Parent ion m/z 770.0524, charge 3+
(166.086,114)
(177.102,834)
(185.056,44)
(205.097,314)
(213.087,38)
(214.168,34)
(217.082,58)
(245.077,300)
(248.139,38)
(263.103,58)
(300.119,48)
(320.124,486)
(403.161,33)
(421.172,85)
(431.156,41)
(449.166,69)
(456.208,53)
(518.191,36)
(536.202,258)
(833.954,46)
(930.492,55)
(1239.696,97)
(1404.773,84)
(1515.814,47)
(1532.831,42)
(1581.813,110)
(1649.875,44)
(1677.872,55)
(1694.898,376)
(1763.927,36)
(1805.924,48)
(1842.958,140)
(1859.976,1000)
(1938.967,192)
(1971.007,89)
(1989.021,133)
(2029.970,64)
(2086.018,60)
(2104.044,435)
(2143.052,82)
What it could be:
* GFDEPTEQPVRKNKMASNIF 0.90
Modified residues: none
Monoisotopic mass: 2307.1318 Da
Error: +1.6 ppm
Intensity explained: 75%
Protein match: Jupiter microtubule associated homolog 1 (JPT1, Q9UK76)
Protein positions: 33-52
Stretches of unproven order: G1-F2, P5-E7, P9-N18
Labelled peaks: 166.09 y1; 1404.77 y12; 1532.83 y13; 1859.98 y16; 930.49 y16++; 1989.02 y17; 2104.04 y18; 205.10 b2; 320.12 b3; 449.17 b4; 2029.97 b18; 2143.05 b19; 1515.81 y13-NH3; 1842.96 y16-NH3; 1971.01 y17-H2O; 2086.02 y18-H2O; 431.16 b4-H2O; 177.10 a2; 421.17 a4; 217.08 DE-CO internal; 245.08 DE internal; 263.10 FD internal; 456.21 PTEQ internal

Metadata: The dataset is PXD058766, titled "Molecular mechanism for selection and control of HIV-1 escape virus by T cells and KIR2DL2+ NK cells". Species in the dataset: Homo sapiens and Human immunodeficiency virus 1. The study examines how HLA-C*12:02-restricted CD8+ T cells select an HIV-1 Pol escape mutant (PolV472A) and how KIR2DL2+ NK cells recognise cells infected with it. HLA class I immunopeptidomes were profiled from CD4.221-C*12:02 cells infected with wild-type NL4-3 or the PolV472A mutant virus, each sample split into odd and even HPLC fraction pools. Sample details: strain: CD4.221-C*12:02; material: B lymphoblastoid cells; treatment: HIV-1 NL4-3 PolV472A infection; genotype: virus Pol V472A mutant; time: 3 days post infection; extract: HLA class I peptides (W6/32 immunoprecipitation); fraction: odd fraction pool. Peptides analyzed as is, no protease digest. MS used: Q Exactive HF.